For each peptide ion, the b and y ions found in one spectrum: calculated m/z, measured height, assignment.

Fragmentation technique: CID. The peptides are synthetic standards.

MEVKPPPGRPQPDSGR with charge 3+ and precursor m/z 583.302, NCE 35
(630.8258 100) <y12^2>,(261.0904 14) <b2>,(694.8733 11) <y13^2>,(319.1725 10) <y3>,(496.7709 10) <b9^2>,
(360.1588 10) <b3>,(715.3665 10) <b13^2>,(744.4075 9) <y14^2>,(533.7731 6) <y10^2>,(758.8824 6) <b14^2>,
(756.3635 2) <y7>,(488.2537 2) <b4>,(808.9288 2) <y15^2>,(531.2521 1) <y5>,(545.2973 1) <b10^2>,
(485.2467 1) <y9^2>,(609.3266 1) <b11^2>,(175.1190 1) <y1>,(378.6854 1) <y7^2>,(779.4120 1) <b7>,
(390.2097 1) <b7^2>,(434.1994 1) <y4>,(836.4335 1) <b8>,(418.7204 1) <b8^2>,(341.6833 1) <b6^2>,
(682.3593 1) <b6>,(330.1590 1) <y6^2>,(659.3107 1) <y6>,(992.5346 1) <b9>,(1066.5388 1) <y10>,
(232.1404 1) <y2>,(912.4646 1) <y8>,(969.4861 1) <y9>,(266.1297 1) <y5^2>,(1217.6460 1) <b11>,
(1089.5874 1) <b10>

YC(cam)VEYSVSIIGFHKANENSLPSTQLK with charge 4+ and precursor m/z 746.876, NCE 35
(887.8010 100) <y24^3>,(673.3879 43) <y6>,(854.7781 36) <y23^3>,(885.9603 26) <y16^2>,(942.5023 25) <y17^2>,
(811.7639 23) <y22^3>,(733.6774 21) <b19^3>,(728.3988 20) <y20^3>,(324.1013 14) <b2>,(715.2756 12) <b5>,
(715.3859 12) <y13^2>,(695.3760 7) <y19^3>,(999.4749 6) <b17^2>,(832.7336 6) <b22^3>,(1042.5604 6) <y19^2>,
(877.9322 5) <b15^2>,(552.2123 5) <b4>,(783.9153 5) <y14^2>,(337.1976 5) <y6^2>,(628.6707 4) <y17^3>,
(873.5040 4) <y8>,(857.4496 4) <y15^2>,(666.3654 4) <y18^3>,(666.6524 4) <b17^3>,(423.1697 4) <b3>,
(786.4720 4) <y7>,(704.6667 4) <b18^3>,(987.5469 4) <y9>,(988.4081 3) <b8>,(590.9760 3) <y16^3>,
(901.3760 3) <b7>,(946.7971 3) <b25^3>,(842.4136 3) <b14^2>,(651.3384 2) <y12^2>,(576.3351 2) <y5>,
(909.1024 2) <b24^3>,(623.6382 2) <b16^3>,(1101.4921 2) <b9>,(866.4162 2) <b23^3>,(615.8199 2) <y11^2>,
(1217.1422 2) <y22^2>,(477.2597 2) <y13^3>,(558.7984 1) <y10^2>,(571.9688 1) <y15^3>,(1092.0946 1) <y20^2>,
(489.3031 1) <y4>,(1156.5544 1) <b20^2>,(585.6238 1) <b15^3>,(522.9460 1) <y14^3>,(802.3076 1) <b6>,
(1135.6106 1) <y21^2>,(1301.6696 1) <y12>,(803.7230 1) <b21^3>,(1116.5895 1) <y10>,(1214.5762 1) <b10>,
(778.3661 1) <b13^2>,(1056.4963 1) <b18^2>,(1281.6636 1) <y23^2>,(1271.5977 1) <b11>,(1205.0808 1) <b21^2>,
(388.2554 1) <y3>,(1230.6324 1) <y11>,(437.2556 1) <y8^2>,(260.1969 1) <y2>,(245.1552 1) <y4^2>,
(1429.7645 1) <y13>,(1418.6660 1) <b12>,(1419.6920 1) <b25^2>,(1248.5968 1) <b22^2>

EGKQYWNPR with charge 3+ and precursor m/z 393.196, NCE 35
(386.2146 100) <y3>,(272.1717 40) <y2>,(286.6506 13) <y4^2>,(187.0713 11) <b2>,(572.2939 10) <y4>,
(524.7698 9) <y8^2>,(368.1823 7) <y5^2>,(175.1190 7) <y1>,(136.5895 5) <y2^2>,(193.6110 4) <y3^2>,
(453.7089 3) <b7^2>,(496.2591 3) <y7^2>,(303.6477 2) <b5^2>,(158.0868 1) <b3^2>,(502.2352 1) <b8^2>,
(443.2249 1) <b4>,(315.1663 1) <b3>,(432.2116 1) <y6^2>,(606.2882 1) <b5>,(792.3675 1) <b6>,
(222.1161 1) <b4^2>,(735.3573 1) <y5>

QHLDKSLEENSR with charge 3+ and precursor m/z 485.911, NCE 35
(595.8042 100) <y10^2>,(539.2622 35) <y9^2>,(634.2791 30) <y5>,(505.2365 28) <y4>,(481.7487 25) <y8^2>,
(376.1939 9) <y3>,(476.2484 8) <b8^2>,(417.7012 7) <y7^2>,(834.3952 6) <y7>,(747.3632 5) <y6>,
(374.1852 5) <y6^2>,(317.6432 3) <y5^2>,(262.1510 3) <y2>,(266.1248 2) <b2>,(379.2088 2) <b3>,
(175.1190 2) <y1>,(597.7911 1) <b10^2>,(641.3071 1) <b11^2>,(664.3337 1) <y11^2>,(411.7271 1) <b7^2>,
(622.3307 1) <b5>,(540.7697 1) <b9^2>,(311.6690 1) <b5^2>,(494.2358 1) <b4>,(253.1219 1) <y4^2>,
(822.4468 1) <b7>,(355.1850 1) <b6^2>,(709.3628 1) <b6>,(190.1080 1) <b3^2>,(1190.6012 1) <y10>

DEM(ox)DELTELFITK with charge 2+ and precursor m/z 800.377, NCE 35
(851.4873 100) <y7>,(508.3130 78) <y4>,(964.5714 68) <y8>,(678.3418 55) <y11^2>,(1092.4402 53) <b9>,
(750.4396 45) <y6>,(1239.5085 42) <b10>,(621.3970 40) <y5>,(749.2658 37) <b6>,(1208.6409 35) <y10>,
(1352.5927 34) <b11>,(1093.6140 34) <y9>,(636.1818 31) <b5>,(361.2445 30) <y3>,(979.3561 21) <b8>,
(850.3135 17) <b7>,(248.1605 15) <y2>,(392.1122 15) <b3>,(1453.6403 10) <b12>,(507.1392 9) <b4>,
(1355.6763 7) <y11>,(742.8631 3) <y12^2>,(245.0768 2) <b2>,(426.2473 1) <y7^2>,(1484.7189 1) <y12>

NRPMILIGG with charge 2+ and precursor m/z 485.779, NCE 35
(419.7520 100) <b7^2>,(448.2628 64) <b8^2>,(725.4127 32) <b6>,(363.2100 12) <b6^2>,(612.3286 12) <b5>,
(359.2289 9) <y4>,(838.4968 9) <b7>,(246.1448 6) <y3>,(700.4062 4) <y7>,(271.1513 3) <b2>,
(472.3130 2) <y5>,(428.7573 2) <y8^2>,(499.2446 1) <b4>,(856.5073 1) <y8>,(250.1259 1) <b4^2>,
(603.3535 1) <y6>

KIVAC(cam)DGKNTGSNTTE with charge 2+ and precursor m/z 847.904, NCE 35
(1008.4592 100) <y10>,(687.3494 90) <b6>,(774.3777 51) <b15^2>,(1354.5540 40) <y13>,(723.8539 29) <b14^2>,
(1123.4862 28) <y11>,(1453.6223 28) <y14>,(1087.5564 28) <b10>,(1283.5168 27) <y12>,(872.4658 23) <b8>,
(572.3225 20) <b5>,(709.2999 20) <y7>,(823.3428 19) <y8>,(673.3301 19) <b13^2>,(783.8569 17) <y15^2>,
(1231.6100 15) <b12>,(341.2547 14) <b3>,(412.2918 13) <b4>,(1144.5779 11) <b11>,(744.3709 10) <b7>,
(986.5088 8) <b9>,(1345.6528 7) <b13>,(951.4378 7) <y9>,(727.3148 6) <y14^2>,(544.2819 5) <b10^2>,
(1566.7064 5) <y15>,(642.2621 5) <y12^2>,(608.2522 4) <y6>,(677.7806 4) <y13^2>,(464.1987 4) <y4>,
(350.1558 3) <y3>,(562.2467 2) <y11^2>,(1446.7006 1) <b14>,(551.2308 1) <y5>,(249.1081 1) <y2>,
(616.3086 1) <b12^2>,(242.1863 1) <b2>,(436.7366 1) <b8^2>,(1547.7483 1) <b15>

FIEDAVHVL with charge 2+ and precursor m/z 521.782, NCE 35
(782.4043 100) <y7>,(390.2024 53) <b3>,(261.1598 40) <b2>,(456.2347 38) <b8^2>,(653.3617 19) <y6>,
(368.2292 13) <y3>,(467.2976 12) <y4>,(911.4622 8) <b8>,(406.7005 7) <b7^2>,(576.2664 7) <b5>,
(812.3937 7) <b7>,(675.3348 6) <b6>,(505.2293 6) <b4>,(538.3348 5) <y5>,(234.1525 5) <y4^2>,
(231.1703 3) <y2>,(448.2478 3) <y8^2>,(391.7058 2) <y7^2>,(895.4883 2) <y8>,(327.1845 1) <y6^2>